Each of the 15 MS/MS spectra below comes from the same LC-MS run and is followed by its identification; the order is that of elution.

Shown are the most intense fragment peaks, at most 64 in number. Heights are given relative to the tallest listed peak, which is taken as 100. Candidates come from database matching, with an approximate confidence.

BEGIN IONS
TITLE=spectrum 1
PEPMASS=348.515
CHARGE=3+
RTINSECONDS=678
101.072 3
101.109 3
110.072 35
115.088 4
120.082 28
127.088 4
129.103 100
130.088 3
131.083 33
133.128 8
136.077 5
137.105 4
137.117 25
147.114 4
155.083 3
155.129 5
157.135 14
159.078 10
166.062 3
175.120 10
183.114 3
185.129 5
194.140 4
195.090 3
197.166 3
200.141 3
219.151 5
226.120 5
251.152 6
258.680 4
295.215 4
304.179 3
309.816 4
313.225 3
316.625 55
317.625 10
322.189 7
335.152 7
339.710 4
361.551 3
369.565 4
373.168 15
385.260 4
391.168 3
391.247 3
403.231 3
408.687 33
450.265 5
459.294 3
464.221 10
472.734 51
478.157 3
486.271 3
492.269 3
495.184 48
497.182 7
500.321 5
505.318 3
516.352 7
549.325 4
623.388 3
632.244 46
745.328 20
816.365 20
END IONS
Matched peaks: {"175.120": "y1", "335.152": "y2", "495.184": "y3", "632.244": "y4", "316.625": "y4++", "745.328": "y5", "373.168": "y5++", "816.365": "y6", "408.687": "y6++", "472.734": "y7++", "478.157": "y3-NH3", "464.221": "y7-NH3++", "157.135": "int. AL-CO", "185.129": "int. AL", "200.141": "int. KA", "251.152": "int. LH", "313.225": "int. KAL", "322.189": "int. ALH", "101.109": "imm K", "110.072": "imm H"}
Proposed sequence: VKALHC[+57.0215]C[+57.0215]R
How sure: 99%
Chemical formula: C42H74N16O11S2; Explained intensity: 53%

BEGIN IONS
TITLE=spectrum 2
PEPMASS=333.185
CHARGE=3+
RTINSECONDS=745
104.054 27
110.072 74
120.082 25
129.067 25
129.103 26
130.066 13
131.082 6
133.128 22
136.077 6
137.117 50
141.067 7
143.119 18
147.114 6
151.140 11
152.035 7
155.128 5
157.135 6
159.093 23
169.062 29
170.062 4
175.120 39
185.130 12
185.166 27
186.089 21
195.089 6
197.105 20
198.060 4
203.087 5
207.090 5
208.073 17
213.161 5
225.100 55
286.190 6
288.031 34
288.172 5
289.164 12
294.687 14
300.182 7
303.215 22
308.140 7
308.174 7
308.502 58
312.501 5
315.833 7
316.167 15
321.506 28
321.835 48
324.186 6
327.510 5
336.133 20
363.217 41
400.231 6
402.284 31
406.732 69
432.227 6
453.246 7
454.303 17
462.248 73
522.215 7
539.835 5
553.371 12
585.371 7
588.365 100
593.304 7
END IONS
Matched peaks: {"175.120": "y1", "303.215": "y2", "402.284": "y3", "588.365": "y4", "294.687": "y4++", "363.217": "y5++", "406.732": "y6++", "186.089": "b2", "286.190": "y2-NH3", "462.248": "y7-NH3++", "169.062": "b2-NH3", "327.510": "prec-NH3+++", "197.105": "int. SH-CO", "207.090": "int. SH-H2O", "225.100": "int. SH", "110.072": "imm H", "159.093": "imm W"}
Proposed sequence: GQSHWVKR
How sure: 99%
Chemical formula: C44H68N16O11; Explained intensity: 48%

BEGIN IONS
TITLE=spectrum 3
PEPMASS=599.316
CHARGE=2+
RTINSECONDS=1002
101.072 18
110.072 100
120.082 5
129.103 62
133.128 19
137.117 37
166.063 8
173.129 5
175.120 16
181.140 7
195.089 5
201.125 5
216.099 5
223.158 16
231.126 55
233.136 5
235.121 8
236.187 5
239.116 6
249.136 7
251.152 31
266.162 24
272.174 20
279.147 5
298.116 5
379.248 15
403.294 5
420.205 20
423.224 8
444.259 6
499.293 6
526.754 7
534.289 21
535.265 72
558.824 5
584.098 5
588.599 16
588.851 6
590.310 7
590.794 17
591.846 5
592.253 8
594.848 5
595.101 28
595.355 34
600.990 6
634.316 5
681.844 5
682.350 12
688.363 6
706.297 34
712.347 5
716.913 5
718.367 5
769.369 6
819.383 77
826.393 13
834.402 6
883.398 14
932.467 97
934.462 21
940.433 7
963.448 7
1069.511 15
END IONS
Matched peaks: {"175.120": "y1", "420.205": "y3", "592.253": "y5", "706.297": "y6", "819.383": "y7", "932.467": "y8", "535.265": "y9++", "266.162": "b2", "379.248": "b3", "526.754": "y9-NH3++", "249.136": "b2-NH3", "590.310": "prec-H2O++", "223.158": "int. HL-CO", "251.152": "int. HL", "110.072": "imm H"}
Proposed sequence: KHLLNGDNMR
How sure: 99%
Chemical formula: C49H84N18O15S; Explained intensity: 47%

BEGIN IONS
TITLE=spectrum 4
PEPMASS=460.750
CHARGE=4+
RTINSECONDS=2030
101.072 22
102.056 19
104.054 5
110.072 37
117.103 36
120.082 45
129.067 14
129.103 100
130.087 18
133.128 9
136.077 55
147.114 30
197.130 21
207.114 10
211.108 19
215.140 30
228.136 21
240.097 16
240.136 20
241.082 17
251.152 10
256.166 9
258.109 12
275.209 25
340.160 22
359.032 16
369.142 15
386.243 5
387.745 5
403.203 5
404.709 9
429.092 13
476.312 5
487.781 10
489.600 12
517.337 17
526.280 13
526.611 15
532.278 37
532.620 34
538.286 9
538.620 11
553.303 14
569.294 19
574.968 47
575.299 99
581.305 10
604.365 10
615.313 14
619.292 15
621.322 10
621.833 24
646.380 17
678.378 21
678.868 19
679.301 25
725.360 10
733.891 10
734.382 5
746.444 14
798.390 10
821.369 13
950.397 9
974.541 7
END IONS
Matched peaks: {"147.114": "y1", "275.209": "y2", "517.337": "y4", "646.380": "y5", "387.745": "y6++", "487.781": "y8++", "553.303": "y9++", "621.833": "y10++", "678.378": "y11++", "538.286": "y13+++", "228.136": "b2", "129.103": "y1-H2O", "130.087": "y1-NH3", "386.243": "y3-H2O", "733.891": "y12-NH3++", "211.108": "b2-NH3", "101.072": "imm Q", "102.056": "imm E", "104.054": "imm M", "110.072": "imm H", "538.620": "y13+++ isotope"}
Proposed sequence: VQEQLHMAEKELEKK
How sure: 99%
Chemical formula: C79H134N22O26S; Explained intensity: 35%

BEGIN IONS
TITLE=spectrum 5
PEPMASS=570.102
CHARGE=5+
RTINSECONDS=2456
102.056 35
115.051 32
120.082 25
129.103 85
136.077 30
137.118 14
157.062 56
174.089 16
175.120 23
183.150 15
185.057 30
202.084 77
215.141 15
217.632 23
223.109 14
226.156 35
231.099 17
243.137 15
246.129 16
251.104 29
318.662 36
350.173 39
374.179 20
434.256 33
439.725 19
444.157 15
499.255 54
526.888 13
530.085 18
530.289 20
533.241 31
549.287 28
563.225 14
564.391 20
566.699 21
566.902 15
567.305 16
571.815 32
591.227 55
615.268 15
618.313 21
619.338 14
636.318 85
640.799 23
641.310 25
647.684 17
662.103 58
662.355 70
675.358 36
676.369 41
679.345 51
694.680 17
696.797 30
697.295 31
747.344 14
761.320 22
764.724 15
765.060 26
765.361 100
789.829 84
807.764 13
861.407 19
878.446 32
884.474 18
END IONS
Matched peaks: {"175.120": "y1", "434.256": "y3", "217.632": "y3++", "549.287": "y4", "636.318": "y5", "318.662": "y5++", "765.361": "y6", "878.446": "y7", "439.725": "y7++", "499.255": "y13+++", "694.680": "y18+++", "764.724": "y20+++", "202.084": "b2", "676.369": "b12++", "747.344": "y6-H2O", "374.179": "y6-H2O++", "185.057": "b2-NH3", "174.089": "a2", "566.699": "prec-NH3^5", "564.391": "int. PKKPI", "102.056": "imm E", "566.902": "prec-NH3^5 isotope", "765.060": "y20+++ isotope"}
Proposed sequence: SNPKKPITEIQDSKDSSLLESDMKR
How sure: 90%
Chemical formula: C119H204N34O44S; Explained intensity: 39%

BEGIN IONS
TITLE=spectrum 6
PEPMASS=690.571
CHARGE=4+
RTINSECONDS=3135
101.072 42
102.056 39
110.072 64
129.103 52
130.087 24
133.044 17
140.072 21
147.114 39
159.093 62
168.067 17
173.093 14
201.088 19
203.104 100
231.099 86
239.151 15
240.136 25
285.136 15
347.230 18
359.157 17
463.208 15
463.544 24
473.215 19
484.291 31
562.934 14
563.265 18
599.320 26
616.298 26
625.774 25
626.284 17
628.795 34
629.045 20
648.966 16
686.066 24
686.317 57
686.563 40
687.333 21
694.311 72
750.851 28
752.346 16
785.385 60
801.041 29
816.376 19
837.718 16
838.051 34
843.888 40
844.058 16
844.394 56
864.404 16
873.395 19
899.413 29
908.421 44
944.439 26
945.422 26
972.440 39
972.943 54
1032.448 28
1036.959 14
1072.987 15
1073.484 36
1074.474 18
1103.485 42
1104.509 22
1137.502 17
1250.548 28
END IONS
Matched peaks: {"147.114": "y1", "347.230": "y3", "484.291": "y4", "599.320": "y5", "785.385": "y7", "945.422": "y8", "473.215": "y8++", "1032.448": "y9", "1103.485": "y10", "1250.548": "y11", "625.774": "y11++", "694.311": "y12++", "463.208": "y12+++", "750.851": "y13++", "843.888": "y14++", "562.934": "y14+++", "908.421": "y15++", "972.440": "y17++", "1036.959": "y18++", "801.041": "y21+++", "231.099": "b2", "359.157": "b3", "616.298": "b5", "687.333": "b6", "816.376": "b7", "873.395": "b8", "944.439": "b9", "1073.484": "b10", "864.404": "b15++", "129.103": "y1-H2O", "130.087": "y1-NH3", "899.413": "b16-NH3++", "203.104": "a2", "686.066": "prec-H2O++++", "686.317": "prec-NH3++++", "173.093": "int. EA-CO", "201.088": "int. EA", "285.136": "int. HF", "101.072": "imm Q", "102.056": "imm E", "110.072": "imm H", "133.044": "imm C(cam)", "159.093": "imm W", "463.544": "y12+++ isotope", "563.265": "y14+++ isotope", "686.563": "prec-NH3++++ isotope", "844.394": "y14++ isotope", "972.943": "y17++ isotope"}
Proposed sequence: TEQKEAEGAEWLHFASC[+57.0215]GEDHTVK
How sure: 99%
Chemical formula: C118H175N33O42S; Explained intensity: 84%

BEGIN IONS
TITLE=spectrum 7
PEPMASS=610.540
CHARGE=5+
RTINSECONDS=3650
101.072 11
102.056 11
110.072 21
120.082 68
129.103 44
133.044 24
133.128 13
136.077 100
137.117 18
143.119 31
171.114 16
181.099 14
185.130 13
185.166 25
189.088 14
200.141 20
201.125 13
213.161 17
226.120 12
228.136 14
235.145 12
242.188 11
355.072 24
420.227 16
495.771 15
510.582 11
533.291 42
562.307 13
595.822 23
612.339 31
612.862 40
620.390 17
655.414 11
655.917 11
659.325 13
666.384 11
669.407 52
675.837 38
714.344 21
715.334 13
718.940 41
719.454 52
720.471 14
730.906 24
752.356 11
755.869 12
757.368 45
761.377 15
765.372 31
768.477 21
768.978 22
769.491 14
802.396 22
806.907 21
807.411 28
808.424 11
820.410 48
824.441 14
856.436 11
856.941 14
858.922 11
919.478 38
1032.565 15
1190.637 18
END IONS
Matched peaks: {"820.410": "y7", "919.478": "y8", "1032.565": "y9", "1190.637": "y11", "595.822": "y11++", "675.837": "y12++", "757.368": "y13++", "806.907": "y14++", "856.436": "y15++", "562.307": "y25^5", "242.188": "b2", "612.862": "b11++", "669.407": "b12++", "718.940": "b13++", "768.477": "b14++", "129.103": "y1-H2O", "802.396": "y7-H2O", "102.056": "imm E", "133.044": "imm C(cam)", "136.077": "imm Y", "768.978": "b14++ isotope", "807.411": "y14++ isotope", "856.941": "y15++ isotope"}
Proposed sequence: LKLYNKVPPNGLVVYC[+57.0215]GTIVTEEGKEK
How sure: 90%
Chemical formula: C138H226N34O41S; Explained intensity: 47%

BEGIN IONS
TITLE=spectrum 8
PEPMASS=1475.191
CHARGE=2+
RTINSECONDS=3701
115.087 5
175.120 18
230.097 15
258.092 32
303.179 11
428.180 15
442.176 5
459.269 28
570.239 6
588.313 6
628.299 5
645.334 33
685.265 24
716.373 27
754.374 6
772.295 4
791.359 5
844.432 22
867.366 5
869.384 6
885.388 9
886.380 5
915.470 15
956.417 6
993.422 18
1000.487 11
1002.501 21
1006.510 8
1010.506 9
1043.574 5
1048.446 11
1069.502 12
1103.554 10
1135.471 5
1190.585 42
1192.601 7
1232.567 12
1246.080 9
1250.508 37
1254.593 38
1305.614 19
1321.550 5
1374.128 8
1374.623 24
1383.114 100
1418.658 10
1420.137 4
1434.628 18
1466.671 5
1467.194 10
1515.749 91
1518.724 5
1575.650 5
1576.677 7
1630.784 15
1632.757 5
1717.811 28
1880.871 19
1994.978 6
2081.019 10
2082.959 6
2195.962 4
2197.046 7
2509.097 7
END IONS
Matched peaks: {"175.120": "y1", "303.179": "y2", "459.269": "y4", "588.313": "y5", "645.334": "y6", "716.373": "y7", "844.432": "y8", "915.470": "y9", "1002.501": "y10", "1103.554": "y11", "1190.585": "y12", "1305.614": "y13", "1515.749": "y15", "1630.784": "y16", "1717.811": "y17", "1880.871": "y18", "1254.593": "y24++", "1383.114": "y26++", "1418.658": "y27++", "869.384": "b8", "956.417": "b9", "1069.502": "b10", "1232.567": "b11", "1434.628": "b13", "1246.080": "y24-NH3++", "1374.128": "y26-H2O++", "1374.623": "y26-NH3++", "1466.671": "prec-NH3++", "230.097": "int. PC[+57.0215]-CO", "258.092": "int. PC[+57.0215]", "428.180": "int. PSQD", "442.176": "int. PC[+57.0215]PS", "570.239": "int. PC[+57.0215]PSQ", "628.299": "int. PSQDSL", "685.265": "int. PC[+57.0215]PSQD"}
Proposed sequence: IAPC[+57.0215]PSQDSLYSDPLDSTSAQAGEGVQR
How sure: 99%
Chemical formula: C122H193N35O48S; Explained intensity: 77%

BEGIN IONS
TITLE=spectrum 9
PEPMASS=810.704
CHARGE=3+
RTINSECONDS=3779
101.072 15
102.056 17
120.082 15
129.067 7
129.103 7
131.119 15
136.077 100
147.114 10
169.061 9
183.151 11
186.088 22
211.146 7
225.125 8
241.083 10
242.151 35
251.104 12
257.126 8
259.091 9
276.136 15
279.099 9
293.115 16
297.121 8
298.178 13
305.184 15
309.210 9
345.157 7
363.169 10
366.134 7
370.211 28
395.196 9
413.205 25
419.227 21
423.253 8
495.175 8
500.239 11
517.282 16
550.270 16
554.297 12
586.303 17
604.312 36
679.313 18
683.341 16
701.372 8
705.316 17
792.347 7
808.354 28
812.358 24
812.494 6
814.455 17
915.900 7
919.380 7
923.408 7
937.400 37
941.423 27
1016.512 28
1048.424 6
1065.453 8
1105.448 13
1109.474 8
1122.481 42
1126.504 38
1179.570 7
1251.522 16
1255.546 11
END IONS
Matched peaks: {"147.114": "y1", "305.184": "y3", "419.227": "y4", "550.270": "y5", "679.313": "y6", "808.354": "y7", "937.400": "y8", "1065.453": "y9", "1122.481": "y10", "1251.522": "y11", "242.151": "b2", "370.211": "b3", "517.282": "b4", "604.312": "b5", "701.372": "b6", "814.455": "b7", "1016.512": "b9", "1179.570": "b10", "129.103": "y1-H2O", "919.380": "y8-H2O", "1048.424": "y9-NH3", "1105.448": "y10-NH3", "225.125": "b2-NH3", "586.303": "b5-H2O", "183.151": "int. PL-CO", "186.088": "int. GQ", "211.146": "int. PL", "251.104": "int. DY-CO", "257.126": "int. QQ", "276.136": "int. QF", "279.099": "int. DY", "293.115": "int. YE", "298.178": "int. SPL", "345.157": "int. QFS-H2O", "363.169": "int. QFS", "366.134": "int. SDY", "413.205": "int. PLSD", "495.175": "int. SDYE", "705.316": "int. PLSDYE", "101.072": "imm Q", "102.056": "imm E", "120.082": "imm F", "136.077": "imm Y"}
Proposed sequence: LQQFSPLSDYEGQEEEMNGTK
How sure: 99%
Chemical formula: C103H156N26O40S; Explained intensity: 75%

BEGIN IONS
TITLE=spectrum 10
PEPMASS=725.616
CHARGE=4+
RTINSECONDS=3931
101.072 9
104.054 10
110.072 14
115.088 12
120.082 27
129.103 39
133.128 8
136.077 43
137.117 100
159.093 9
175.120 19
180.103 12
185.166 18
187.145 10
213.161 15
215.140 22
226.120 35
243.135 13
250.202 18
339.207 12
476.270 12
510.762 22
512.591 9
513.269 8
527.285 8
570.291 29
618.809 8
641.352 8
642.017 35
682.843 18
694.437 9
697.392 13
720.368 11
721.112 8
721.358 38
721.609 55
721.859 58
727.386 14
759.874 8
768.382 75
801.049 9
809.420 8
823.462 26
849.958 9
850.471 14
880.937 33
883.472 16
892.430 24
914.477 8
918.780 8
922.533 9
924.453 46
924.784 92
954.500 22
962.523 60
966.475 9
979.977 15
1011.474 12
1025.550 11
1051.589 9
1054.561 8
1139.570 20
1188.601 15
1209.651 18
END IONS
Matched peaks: {"175.120": "y1", "476.270": "y4", "510.762": "y8++", "768.382": "y13++", "512.591": "y13+++", "880.937": "y15++", "924.453": "y24+++", "1139.570": "b10", "570.291": "b10++", "618.809": "b11++", "682.843": "b12++", "759.874": "b14++", "809.420": "b15++", "1011.474": "b18-H2O++", "721.112": "prec-H2O++++", "721.358": "prec-NH3++++", "101.072": "imm Q", "104.054": "imm M", "120.082": "imm F", "721.609": "prec-NH3++++ isotope", "721.859": "prec-NH3++++ 2nd isotope", "924.784": "y24+++ isotope"}
Proposed sequence: KPC[+57.0215]NRPSGLEPQPGVFDC[+57.0215]LRDAMVR
How sure: 90%
Chemical formula: C122H199N39O37S3; Explained intensity: 44%

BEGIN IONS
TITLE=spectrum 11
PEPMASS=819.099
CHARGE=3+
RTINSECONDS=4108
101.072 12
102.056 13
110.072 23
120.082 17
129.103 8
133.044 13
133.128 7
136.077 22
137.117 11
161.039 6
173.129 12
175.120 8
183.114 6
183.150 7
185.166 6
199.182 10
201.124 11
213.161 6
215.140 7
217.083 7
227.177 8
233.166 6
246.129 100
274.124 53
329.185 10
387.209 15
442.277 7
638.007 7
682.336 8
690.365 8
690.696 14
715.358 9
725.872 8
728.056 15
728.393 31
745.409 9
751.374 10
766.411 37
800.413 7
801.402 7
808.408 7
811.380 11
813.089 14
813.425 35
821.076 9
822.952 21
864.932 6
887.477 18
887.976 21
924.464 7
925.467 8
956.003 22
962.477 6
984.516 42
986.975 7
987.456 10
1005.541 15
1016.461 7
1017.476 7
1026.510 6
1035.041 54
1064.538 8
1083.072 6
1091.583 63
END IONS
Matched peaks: {"175.120": "y1", "1005.541": "y8", "766.411": "y12++", "822.952": "y13++", "887.477": "y14++", "956.003": "y15++", "984.516": "y16++", "1035.041": "y17++", "690.365": "y17+++", "1091.583": "y18++", "728.056": "y18+++", "274.124": "b2", "387.209": "b3", "682.336": "b6", "811.380": "b7", "924.464": "b8", "725.872": "b12++", "1083.072": "y18-NH3++", "133.044": "a1", "246.129": "a2", "813.089": "prec-H2O+++", "813.425": "prec-NH3+++", "199.182": "int. IL-CO", "215.140": "int. LT", "227.177": "int. IL", "101.072": "imm Q", "102.056": "imm E", "110.072": "imm H", "136.077": "imm Y", "690.696": "y17+++ isotope", "728.393": "y18+++ isotope", "887.976": "y14++ isotope", "925.467": "b8 isotope"}
Proposed sequence: C[+57.0215]ILTGHELPC[+57.0215]RLPELQVYTR
How sure: 90%
Chemical formula: C107H175N31O31S2; Explained intensity: 75%

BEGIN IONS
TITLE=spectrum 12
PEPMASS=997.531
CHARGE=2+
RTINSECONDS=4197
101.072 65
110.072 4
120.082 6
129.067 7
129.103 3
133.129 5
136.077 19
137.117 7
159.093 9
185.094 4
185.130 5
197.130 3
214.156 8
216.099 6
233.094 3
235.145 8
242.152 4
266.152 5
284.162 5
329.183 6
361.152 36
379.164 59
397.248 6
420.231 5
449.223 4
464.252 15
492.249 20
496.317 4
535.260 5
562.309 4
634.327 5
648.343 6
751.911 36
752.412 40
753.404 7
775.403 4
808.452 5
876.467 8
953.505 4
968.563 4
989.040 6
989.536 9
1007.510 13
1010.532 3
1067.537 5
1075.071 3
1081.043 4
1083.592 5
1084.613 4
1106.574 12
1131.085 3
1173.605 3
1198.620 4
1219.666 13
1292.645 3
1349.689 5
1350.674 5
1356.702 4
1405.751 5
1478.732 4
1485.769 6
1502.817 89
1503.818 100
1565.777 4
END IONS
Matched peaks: {"420.231": "y3", "535.260": "y4", "634.327": "y5", "876.467": "y7", "1007.510": "y8", "1106.574": "y9", "1219.666": "y10", "1405.751": "y12", "1502.817": "y13", "751.911": "y13++", "808.452": "y14++", "379.164": "b3", "492.249": "b4", "775.403": "b7", "129.103": "y1-H2O", "233.094": "b2-H2O", "361.152": "b3-H2O", "464.252": "a4", "185.094": "int. PS", "214.156": "int. QI-CO", "216.099": "int. SQ", "242.152": "int. QI", "266.152": "int. PSV-H2O", "284.162": "int. PSV", "329.183": "int. SQI", "397.248": "int. IPSV", "496.317": "int. PSVLV", "101.072": "imm Q", "136.077": "imm Y", "752.412": "y13++ isotope", "1503.818": "y13 isotope"}
Proposed sequence: YSQIPSVLVMNKVDC[+57.0215]LK
How sure: 99%
Chemical formula: C88H148N22O26S2; Explained intensity: 79%

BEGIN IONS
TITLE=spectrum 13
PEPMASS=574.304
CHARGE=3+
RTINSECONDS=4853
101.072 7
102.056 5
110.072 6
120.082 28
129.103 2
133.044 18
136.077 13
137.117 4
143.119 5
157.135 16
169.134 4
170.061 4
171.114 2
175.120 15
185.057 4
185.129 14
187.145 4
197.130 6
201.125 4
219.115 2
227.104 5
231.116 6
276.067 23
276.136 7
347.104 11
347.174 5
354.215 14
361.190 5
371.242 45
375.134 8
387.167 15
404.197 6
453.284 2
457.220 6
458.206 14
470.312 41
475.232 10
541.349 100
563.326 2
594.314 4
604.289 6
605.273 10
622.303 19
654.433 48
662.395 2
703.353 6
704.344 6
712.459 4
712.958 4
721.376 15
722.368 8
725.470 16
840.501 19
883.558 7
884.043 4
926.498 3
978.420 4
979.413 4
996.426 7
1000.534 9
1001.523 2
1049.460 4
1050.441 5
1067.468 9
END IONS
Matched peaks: {"175.120": "y1", "371.242": "y3", "470.312": "y4", "541.349": "y5", "654.433": "y6", "725.470": "y7", "840.501": "y8", "1000.534": "y9", "276.136": "b2", "404.197": "b3", "475.232": "b4", "622.303": "b5", "721.376": "b6", "996.426": "b8", "1067.468": "b9", "354.215": "y3-NH3", "453.284": "y4-NH3", "387.167": "b3-NH3", "457.220": "b4-H2O", "458.206": "b4-NH3", "604.289": "b5-H2O", "605.273": "b5-NH3", "704.344": "b6-NH3", "978.420": "b8-H2O", "979.413": "b8-NH3", "1049.460": "b9-H2O", "1050.441": "b9-NH3", "101.072": "a1", "143.119": "int. AV-CO", "157.135": "int. AL-CO", "169.134": "int. VP-CO", "171.114": "int. AV", "185.129": "int. AL", "197.130": "int. VP", "219.115": "int. AF", "276.067": "int. C[+57.0215]D", "347.104": "int. C[+57.0215]DA", "347.174": "int. FQA", "375.134": "int. VC[+57.0215]D", "120.082": "imm F", "133.044": "imm C(cam)"}
Proposed sequence: QFQAFVC[+57.0215]DALAVPVR
How sure: 99%
Chemical formula: C78H121N21O21S; Explained intensity: 85%

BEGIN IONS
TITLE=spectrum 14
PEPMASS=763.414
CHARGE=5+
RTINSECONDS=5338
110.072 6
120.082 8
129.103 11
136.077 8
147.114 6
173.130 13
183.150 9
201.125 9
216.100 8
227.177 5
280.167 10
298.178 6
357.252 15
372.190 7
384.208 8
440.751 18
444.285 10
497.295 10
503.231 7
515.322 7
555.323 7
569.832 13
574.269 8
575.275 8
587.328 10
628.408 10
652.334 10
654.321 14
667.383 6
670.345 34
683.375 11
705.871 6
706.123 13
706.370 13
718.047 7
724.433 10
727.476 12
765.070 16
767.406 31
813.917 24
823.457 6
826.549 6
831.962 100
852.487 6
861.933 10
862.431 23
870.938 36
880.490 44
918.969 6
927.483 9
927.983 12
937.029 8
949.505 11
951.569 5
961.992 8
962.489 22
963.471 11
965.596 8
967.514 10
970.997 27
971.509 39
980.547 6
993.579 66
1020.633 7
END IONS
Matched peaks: {"147.114": "y1", "357.252": "y3", "444.285": "y4", "515.322": "y5", "628.408": "y6", "727.476": "y7", "826.549": "y8", "1020.633": "y10", "683.375": "y13++", "813.917": "y15++", "870.938": "y16++", "927.483": "y17++", "970.997": "y18++", "654.321": "b6", "767.406": "b7", "384.208": "b7++", "880.490": "b8", "440.751": "b8++", "993.579": "b9", "497.295": "b9++", "667.383": "b12++", "831.962": "b15++", "587.328": "b16+++", "937.029": "b17++", "980.547": "b18++", "129.103": "y1-H2O", "861.933": "y16-H2O++", "862.431": "y16-NH3++", "918.969": "y17-NH3++", "961.992": "y18-H2O++", "962.489": "y18-NH3++", "823.457": "b15-NH3++", "173.130": "int. LS-CO", "201.125": "int. LS", "216.100": "int. NT", "227.177": "int. IL", "280.167": "int. PLS-H2O", "298.178": "int. PLS", "670.345": "int. PKDITD", "110.072": "imm H", "927.983": "y17++ isotope"}
Proposed sequence: GRDPVEILIPKDITDPLSLNTC[+57.0215]TDEGHVVLASPLK
How sure: 99%
Chemical formula: C167H278N44O55S; Explained intensity: 74%

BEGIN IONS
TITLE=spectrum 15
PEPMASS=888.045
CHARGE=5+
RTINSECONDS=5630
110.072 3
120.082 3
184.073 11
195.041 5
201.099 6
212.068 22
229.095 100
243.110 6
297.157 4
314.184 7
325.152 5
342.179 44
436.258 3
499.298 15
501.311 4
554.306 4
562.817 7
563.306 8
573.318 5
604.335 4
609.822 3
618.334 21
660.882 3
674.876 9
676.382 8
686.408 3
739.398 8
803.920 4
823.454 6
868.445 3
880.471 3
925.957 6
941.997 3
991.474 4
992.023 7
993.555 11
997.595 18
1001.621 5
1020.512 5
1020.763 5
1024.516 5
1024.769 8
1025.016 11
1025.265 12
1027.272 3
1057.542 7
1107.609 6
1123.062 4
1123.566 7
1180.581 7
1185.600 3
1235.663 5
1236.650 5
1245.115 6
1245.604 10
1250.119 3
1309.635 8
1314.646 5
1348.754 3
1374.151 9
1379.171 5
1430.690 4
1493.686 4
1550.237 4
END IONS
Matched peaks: {"436.258": "y4", "573.318": "y5", "686.408": "y6", "997.595": "y9", "499.298": "y9++", "992.023": "y17++", "1057.542": "y18++", "1123.062": "y19++", "1180.581": "y20++", "1245.115": "y21++", "1309.635": "y22++", "1374.151": "y23++", "1430.690": "y24++", "229.095": "b2", "342.179": "b3", "676.382": "y12-NH3++", "212.068": "b2-NH3", "325.152": "b3-NH3", "201.099": "a2", "314.184": "a3", "243.110": "int. NQ", "110.072": "imm H", "120.082": "imm F", "1123.566": "y19++ isotope"}
Proposed sequence: NNIPASGLHLFGINQLEEEDMMTNQRDEELPTLLHFAAK
How sure: 90%
Chemical formula: C193H303N53O63S2; Explained intensity: 56%

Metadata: This sample is of Homo sapiens origin. Sample details: extract: whole proteome; method: triplex SILAC (light/medium/heavy), basic reversed-phase fractionation, Q Exactive; silac mix: light DMSO, medium lenalidomide 1 uM, heavy lenalidomide 10 uM; fraction: 20. For digestion, trypsin was used. Which fragmentation method? HCD.